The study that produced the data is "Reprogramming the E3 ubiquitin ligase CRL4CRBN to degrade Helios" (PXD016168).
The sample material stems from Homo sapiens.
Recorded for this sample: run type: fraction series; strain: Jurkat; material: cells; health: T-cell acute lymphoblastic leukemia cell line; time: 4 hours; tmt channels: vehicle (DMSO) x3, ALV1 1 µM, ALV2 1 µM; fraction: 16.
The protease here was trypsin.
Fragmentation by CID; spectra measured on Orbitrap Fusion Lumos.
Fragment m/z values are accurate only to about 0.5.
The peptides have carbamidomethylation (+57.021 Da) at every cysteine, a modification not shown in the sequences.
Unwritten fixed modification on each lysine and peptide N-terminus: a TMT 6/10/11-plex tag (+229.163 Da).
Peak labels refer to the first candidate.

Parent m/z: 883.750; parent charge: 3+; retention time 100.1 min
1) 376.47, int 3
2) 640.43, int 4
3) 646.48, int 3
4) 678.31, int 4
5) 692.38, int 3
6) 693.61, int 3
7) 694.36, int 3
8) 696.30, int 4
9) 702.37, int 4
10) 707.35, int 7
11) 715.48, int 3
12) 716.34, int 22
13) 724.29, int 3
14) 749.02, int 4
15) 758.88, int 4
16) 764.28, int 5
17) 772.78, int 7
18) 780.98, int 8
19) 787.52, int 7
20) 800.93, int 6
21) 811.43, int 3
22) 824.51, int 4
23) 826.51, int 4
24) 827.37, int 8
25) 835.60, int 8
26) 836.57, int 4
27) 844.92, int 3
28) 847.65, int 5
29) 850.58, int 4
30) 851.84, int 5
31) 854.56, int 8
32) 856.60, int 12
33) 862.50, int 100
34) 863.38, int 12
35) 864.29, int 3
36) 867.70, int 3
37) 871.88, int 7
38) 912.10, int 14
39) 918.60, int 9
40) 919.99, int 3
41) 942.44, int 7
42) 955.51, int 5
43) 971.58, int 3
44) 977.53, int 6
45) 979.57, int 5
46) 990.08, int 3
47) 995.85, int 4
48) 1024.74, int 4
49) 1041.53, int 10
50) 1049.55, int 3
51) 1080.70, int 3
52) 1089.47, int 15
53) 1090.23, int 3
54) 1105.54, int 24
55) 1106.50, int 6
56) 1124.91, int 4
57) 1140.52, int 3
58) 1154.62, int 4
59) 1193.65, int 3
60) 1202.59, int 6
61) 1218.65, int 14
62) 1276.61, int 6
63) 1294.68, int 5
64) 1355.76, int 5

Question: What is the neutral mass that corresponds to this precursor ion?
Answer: Subtract 1.00728 from the m/z and multiply the result by 3: 2648.228 Da.

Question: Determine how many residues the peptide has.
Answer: 23 residues.

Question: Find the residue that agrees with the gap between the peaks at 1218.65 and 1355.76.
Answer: Spacing 137.11 -> histidine (H), residue mass 137.06.

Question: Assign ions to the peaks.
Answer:
- y6+, 696.30
- b7+, 787.52
- y14++, 800.93
- y7+, 827.37
- b15++, 854.56
- b16++, 912.10
- b8+, 918.60
- y8+, 942.44
- b17++, 977.53
- b9+, 1049.55
- y9+, 1105.54
- b11+, 1193.65
- y10+, 1218.65
- b12+, 1294.68
- y11+, 1355.76

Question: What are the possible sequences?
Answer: TATVGGAMMGSTHIYDMSTVM[Oxidation]SR
P(correct): 0.95
Next best: none in contention

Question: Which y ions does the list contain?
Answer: y6, y7, y8, y9, y10, y11 and y14.

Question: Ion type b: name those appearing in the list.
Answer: b7, b8, b9, b11, b12, b15, b16 and b17.

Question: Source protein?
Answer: Splicing factor 3B subunit 2 (SF3B2, Q13435), residues 792 to 814.